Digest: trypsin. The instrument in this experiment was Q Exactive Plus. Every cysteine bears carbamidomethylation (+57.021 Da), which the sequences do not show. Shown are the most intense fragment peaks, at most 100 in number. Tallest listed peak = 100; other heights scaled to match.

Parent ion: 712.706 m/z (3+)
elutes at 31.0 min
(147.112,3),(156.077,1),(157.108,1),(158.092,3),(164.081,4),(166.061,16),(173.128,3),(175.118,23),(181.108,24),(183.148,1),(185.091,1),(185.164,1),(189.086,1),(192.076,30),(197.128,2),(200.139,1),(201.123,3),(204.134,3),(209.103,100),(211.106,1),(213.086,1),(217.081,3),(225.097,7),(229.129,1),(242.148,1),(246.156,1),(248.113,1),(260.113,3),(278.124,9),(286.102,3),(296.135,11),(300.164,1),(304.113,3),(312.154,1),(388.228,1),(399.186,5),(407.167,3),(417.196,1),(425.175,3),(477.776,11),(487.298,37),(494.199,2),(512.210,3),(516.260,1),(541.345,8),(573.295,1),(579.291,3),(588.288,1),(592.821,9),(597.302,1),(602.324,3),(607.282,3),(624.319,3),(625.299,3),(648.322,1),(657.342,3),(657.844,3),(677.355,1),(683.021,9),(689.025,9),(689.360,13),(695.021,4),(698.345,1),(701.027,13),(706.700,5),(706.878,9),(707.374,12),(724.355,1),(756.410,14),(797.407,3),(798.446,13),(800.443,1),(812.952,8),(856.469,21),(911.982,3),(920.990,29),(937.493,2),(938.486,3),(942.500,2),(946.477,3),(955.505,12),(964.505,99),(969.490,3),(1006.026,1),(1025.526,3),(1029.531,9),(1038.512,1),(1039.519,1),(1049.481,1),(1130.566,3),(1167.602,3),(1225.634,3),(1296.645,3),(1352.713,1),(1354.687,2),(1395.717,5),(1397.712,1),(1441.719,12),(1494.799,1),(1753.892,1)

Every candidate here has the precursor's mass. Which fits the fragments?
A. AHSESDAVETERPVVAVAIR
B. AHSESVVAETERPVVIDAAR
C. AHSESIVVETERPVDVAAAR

Option C. Matched fragment ions of the b and y series: 9 for A, 10 for B and 21 for C.

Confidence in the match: 99%
Peak annotations:
157.108  y(1)-H2O
158.092  y(1)-NH3
173.128  SI-CO internal
175.118  y(1)
181.108  a(2)
189.086  SE-CO internal
197.128  PV internal
201.123  SI internal
209.103  b(2)
217.081  SE internal
225.097  HS internal
229.129  y(2)-NH3
242.148  VAA internal
246.156  y(2)
278.124  b(3)-H2O
286.102  SES-H2O internal
296.135  b(3)
300.164  y(3)-NH3
304.113  SES internal
312.154  PVD internal
388.228  y(4)
407.167  b(4)-H2O
417.196  SESI internal
425.175  b(4)
477.776  y(9)^2
487.298  y(5)
494.199  b(5)-H2O
512.210  b(5)
592.821  y(11)^2
597.302  a(6)
602.324  y(6)
607.282  b(6)-H2O
625.299  b(6)
657.342  y(12)^2
657.844  y(12)^2 M+1
689.025  y(19)^3
689.360  y(19)^3 M+1
706.700  prec-H2O^3
706.878  y(13)^2
707.374  y(13)^2 M+1
724.355  b(7)
756.410  y(14)^2
798.446  y(8)
812.952  y(15)^2
856.469  y(16)^2
911.982  y(17)-H2O^2
920.990  y(17)^2
955.505  y(18)-H2O^2
964.505  y(18)^2
1167.602  y(11)-NH3
1296.645  y(12)-NH3
1395.717  y(13)-NH3
1494.799  y(14)-NH3